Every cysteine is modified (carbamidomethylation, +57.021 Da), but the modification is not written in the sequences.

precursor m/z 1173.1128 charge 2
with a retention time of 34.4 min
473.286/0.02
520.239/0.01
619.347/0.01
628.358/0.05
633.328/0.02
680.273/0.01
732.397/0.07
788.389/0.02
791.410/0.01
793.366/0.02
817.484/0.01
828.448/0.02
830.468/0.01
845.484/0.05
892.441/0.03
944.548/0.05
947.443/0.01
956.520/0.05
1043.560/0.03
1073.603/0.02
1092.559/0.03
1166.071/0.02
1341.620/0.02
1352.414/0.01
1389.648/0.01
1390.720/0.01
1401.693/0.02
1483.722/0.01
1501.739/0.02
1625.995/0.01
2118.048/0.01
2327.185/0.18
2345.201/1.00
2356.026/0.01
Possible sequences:
1) LNYEIVIVEDNSPDGTLQVAR	firm
Mods: none
Molecular formula: C102H165N27O36
Monoisotopic mass: 2344.1911 Da
Error: +8.5 ppm
Intensity explained: 73%
Cleavages seen: 10 of 20
Order not shown by the fragments: L1-N2, Y3-E4, D10-N11, P13-L17, Q18-R21
Ions assigned:
473.286/0.02 = y4
520.239/0.01 = b4
619.347/0.01 = ?
628.358/0.05 = ?
633.328/0.02 = b5
680.273/0.01 = ?
732.397/0.07 = b6
788.389/0.02 = ?
791.410/0.01 = ?
793.366/0.02 = ?
817.484/0.01 = a7
828.448/0.02 = b7-NH3
830.468/0.01 = ?
845.484/0.05 = b7
892.441/0.03 = ?
944.548/0.05 = b8
947.443/0.01 = ?
956.520/0.05 = y9
1043.560/0.03 = y10
1073.603/0.02 = b9
1092.559/0.03 = ?
1166.071/0.02 = ?
1341.620/0.02 = ?
1352.414/0.01 = ?
1389.648/0.01 = ?
1390.720/0.01 = ?
1401.693/0.02 = y13
1483.722/0.01 = y14-NH3
1501.739/0.02 = ?
1625.995/0.01 = ?
2118.048/0.01 = y19
2327.185/0.18 = ?
2345.201/1.00 = precursor
2356.026/0.01 = ?

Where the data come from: Species of origin: Phytophthora nicotianae. Recorded for this sample: material: zoospore flagella membrane fraction; time: zoospore stage; medium: V8 liquid medium, then 2% water agar for 7 days, zoospores released in water; extract: membrane-enriched (Mem-PER), SDS-PAGE gel band in-gel tryptic digest. Enzymatic digestion was performed using trypsin. Source instrument: timsTOF Pro.